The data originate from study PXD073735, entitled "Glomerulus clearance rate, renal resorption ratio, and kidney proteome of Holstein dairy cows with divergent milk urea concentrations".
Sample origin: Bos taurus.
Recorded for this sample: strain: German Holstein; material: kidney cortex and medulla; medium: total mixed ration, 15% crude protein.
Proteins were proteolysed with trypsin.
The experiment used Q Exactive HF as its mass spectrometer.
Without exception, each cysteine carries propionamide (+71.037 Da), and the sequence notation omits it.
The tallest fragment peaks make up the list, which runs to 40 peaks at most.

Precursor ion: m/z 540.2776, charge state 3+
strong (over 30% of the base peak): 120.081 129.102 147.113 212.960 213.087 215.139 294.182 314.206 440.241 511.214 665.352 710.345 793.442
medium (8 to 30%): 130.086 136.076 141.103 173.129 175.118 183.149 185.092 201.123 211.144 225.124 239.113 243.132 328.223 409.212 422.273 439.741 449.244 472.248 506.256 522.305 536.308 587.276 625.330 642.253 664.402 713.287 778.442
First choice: KAPNSPDMLEIEFK - fair, 75%; alternatively APNSPDMLEIEFKK - speculative, 15%
Measured neutral mass: 1617.811 Da
Assigned peaks, assuming the first: Imm-F = 120.081, y1-H2O = 129.102, y1-NH3 = 130.086, y1 = 147.113, y2 = 294.182, int(PNSPD) = 511.214, y4 = 536.308, int(PNSPDM) = 642.253, y5 = 665.352, b7 = 710.345, y6 = 778.442